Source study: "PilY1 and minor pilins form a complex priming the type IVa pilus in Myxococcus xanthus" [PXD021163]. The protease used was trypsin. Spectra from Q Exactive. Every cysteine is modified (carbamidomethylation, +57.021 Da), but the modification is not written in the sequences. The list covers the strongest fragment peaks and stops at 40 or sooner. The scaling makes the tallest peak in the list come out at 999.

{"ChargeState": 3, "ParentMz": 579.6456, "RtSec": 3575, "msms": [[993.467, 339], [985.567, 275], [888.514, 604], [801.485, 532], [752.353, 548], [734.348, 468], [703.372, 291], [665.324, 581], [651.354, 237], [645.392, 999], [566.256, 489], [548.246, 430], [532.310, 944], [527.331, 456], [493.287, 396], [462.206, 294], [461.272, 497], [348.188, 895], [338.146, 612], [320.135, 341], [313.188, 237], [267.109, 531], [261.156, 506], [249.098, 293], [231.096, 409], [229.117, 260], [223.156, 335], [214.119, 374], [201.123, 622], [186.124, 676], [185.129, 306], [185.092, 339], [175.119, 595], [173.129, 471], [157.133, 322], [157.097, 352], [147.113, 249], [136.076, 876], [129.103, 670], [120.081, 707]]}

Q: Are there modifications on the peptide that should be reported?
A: No, nothing to report.

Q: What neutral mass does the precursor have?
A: The value is 1735.915 Da, the product of (m/z − 1.00728) and 3.

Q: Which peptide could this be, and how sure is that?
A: EHAIDVSPSGVLAISGGK (0.99)

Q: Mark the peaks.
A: y7 at 645.392 | y6 at 532.310 | y4 at 348.188 | y2-H2O at 186.124 | y1-H2O at 129.103 | internal IS at 201.123 | b3 at 338.146 | y10 at 888.514 | b6 at 665.324 | b7 at 752.353 | y9 at 801.485 | b2 at 267.109 | y3 at 261.156 | y5 at 461.272 | b5 at 566.256 | internal IS-CO at 173.129 | b7-H2O at 734.348 | b5-H2O at 548.246 | y11²⁺ at 493.287 | internal GV at 157.097 | b3-H2O at 320.135 | b10 at 993.467 | internal SP at 185.092 | internal AI-CO at 157.133 | internal AI at 185.129 | b2-H2O at 249.098 | y11 at 985.567 | internal ID at 229.117 | y1 at 147.113